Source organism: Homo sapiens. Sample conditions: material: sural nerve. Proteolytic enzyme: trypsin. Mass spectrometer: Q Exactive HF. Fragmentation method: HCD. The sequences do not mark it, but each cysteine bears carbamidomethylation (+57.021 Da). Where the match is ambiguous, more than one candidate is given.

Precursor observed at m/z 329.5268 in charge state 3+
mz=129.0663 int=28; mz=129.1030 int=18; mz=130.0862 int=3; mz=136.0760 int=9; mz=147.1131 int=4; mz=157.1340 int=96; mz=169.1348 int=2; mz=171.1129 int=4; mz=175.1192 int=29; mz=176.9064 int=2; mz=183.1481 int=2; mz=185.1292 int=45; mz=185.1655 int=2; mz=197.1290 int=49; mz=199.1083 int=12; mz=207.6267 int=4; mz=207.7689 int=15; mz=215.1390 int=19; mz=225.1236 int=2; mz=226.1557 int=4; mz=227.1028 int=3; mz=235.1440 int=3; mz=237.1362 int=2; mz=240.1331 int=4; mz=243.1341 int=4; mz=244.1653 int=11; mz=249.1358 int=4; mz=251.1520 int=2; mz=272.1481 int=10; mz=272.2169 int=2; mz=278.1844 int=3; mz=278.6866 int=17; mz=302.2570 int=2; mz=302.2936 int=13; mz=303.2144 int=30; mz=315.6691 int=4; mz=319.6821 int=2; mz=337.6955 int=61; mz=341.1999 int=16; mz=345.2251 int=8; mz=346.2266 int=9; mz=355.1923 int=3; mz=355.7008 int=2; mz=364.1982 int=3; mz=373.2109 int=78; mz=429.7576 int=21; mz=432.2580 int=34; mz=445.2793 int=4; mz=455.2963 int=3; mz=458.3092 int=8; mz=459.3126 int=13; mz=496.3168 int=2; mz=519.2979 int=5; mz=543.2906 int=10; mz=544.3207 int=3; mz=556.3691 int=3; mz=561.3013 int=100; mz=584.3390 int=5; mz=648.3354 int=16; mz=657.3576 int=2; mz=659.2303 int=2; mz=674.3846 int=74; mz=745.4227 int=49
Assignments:
| m/z | ion |
|---|---|
| 175.1192 | y1 |
| 303.2144 | y2 |
| 432.2580 | y3 |
| 561.3013 | y4 |
| 674.3846 | y5 |
| 337.6955 | y5 2+ |
| 745.4227 | y6 |
| 373.2109 | y6 2+ |
| 429.7576 | y7 2+ |
| 129.0663 | b2 |
| 207.6267 | y3-H2O 2+ |
| 543.2906 | y4-H2O |
| 272.1481 | y4-H2O 2+ |
| 657.3576 | y5-NH3 |
| 157.1340 | int(AL-CO) |
| 185.1292 | int(AL) |
| 215.1390 | int(LE-CO) |
| 225.1236 | int(LE-H2O) |
| 243.1341 | int(LE) |
Putative IDs:
1) GALALEEKR | very strong, 99%
Modified residues: none; Monoisotopic mass: 985.5556 Da; Precursor error: +3.0 ppm; Explained intensity: 70%; Species: Homo sapiens; Residues the ladder does not order: G1-A2